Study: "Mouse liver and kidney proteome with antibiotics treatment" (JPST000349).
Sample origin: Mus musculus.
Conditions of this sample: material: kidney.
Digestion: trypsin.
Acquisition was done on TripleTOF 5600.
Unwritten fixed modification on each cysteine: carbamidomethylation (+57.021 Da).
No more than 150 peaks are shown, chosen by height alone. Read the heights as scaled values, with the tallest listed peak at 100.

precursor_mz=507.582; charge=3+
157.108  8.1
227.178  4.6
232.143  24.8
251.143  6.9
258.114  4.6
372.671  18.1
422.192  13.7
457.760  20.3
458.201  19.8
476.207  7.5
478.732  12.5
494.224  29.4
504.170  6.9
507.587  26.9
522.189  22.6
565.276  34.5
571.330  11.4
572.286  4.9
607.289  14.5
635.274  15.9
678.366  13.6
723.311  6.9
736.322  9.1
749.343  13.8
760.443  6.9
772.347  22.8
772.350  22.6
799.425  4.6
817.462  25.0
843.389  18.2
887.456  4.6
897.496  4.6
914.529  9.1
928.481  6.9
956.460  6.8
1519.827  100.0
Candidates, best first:
  [Gln->pyro-Glu]-QEGSHLHALAFDGR 90%
PTMs: cyclisation to pyroglutamate on the N-terminus
Source protein: Solute carrier family 12 member 3 (Slc12a3, P59158)
Residues: 93-106
Order taken from the database: Q1-H5, A10-D12, G13-R14
Peaks accounted for: y2 at 232.14, y5 at 565.28, y6 at 678.37, b5 at 522.19, b6 at 635.27, b7 at 772.35, b8 at 843.39, b8^2+ at 422.19, b9 at 956.46, b9^2+ at 478.73, y1-H2O at 157.11, a6 at 607.29